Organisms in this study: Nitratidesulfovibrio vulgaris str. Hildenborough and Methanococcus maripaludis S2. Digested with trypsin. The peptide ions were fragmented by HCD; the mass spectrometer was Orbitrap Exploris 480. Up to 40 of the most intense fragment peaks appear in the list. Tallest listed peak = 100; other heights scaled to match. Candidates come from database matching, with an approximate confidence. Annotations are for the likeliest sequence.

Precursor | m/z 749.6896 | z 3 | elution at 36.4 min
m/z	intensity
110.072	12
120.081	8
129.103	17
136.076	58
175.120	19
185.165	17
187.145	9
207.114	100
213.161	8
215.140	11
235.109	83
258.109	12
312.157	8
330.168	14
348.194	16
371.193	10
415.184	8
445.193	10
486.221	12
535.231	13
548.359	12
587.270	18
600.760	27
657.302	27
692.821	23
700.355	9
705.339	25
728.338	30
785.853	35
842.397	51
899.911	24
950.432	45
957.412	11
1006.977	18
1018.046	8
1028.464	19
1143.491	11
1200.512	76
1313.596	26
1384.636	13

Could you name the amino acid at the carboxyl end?
Arginine, R.

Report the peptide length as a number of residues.
Length: 21 residues.

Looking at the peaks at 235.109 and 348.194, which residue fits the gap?
Peak-to-peak difference 113.085; matches leucine or isoleucine (L/I), residue mass 113.084.

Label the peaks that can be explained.
175.120: y1
535.231: y4
705.339: y6
842.397: y7
1028.464: y9
1143.491: y10
1200.512: y11
600.760: y11++
1313.596: y12
657.302: y12++
1384.636: y13
692.821: y13++
728.338: y14++
785.853: y15++
899.911: y17++
950.432: y18++
1006.977: y19++
235.109: b2
348.194: b3
207.114: a2
187.145: internal LT-CO
215.140: internal LT
258.109: internal DAA
312.157: internal LTD-H2O
330.168: internal LTD
371.193: internal LDAA
415.184: internal DLDA
445.193: internal TDLD
110.072: imm(H)
136.076: imm(Y)

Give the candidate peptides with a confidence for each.
#1 AYLTDLDAAIGDADHGINMDR: very strong, 99%

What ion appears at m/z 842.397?
The annotation at m/z 842.397 is y7, which stands for the last 7 residues (HGINMDR), charge 1+.

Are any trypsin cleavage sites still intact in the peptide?
No site was missed.

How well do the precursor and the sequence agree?
m/z (calc) = 749.6831; error = +8.7 ppm.

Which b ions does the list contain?
b2 and b3.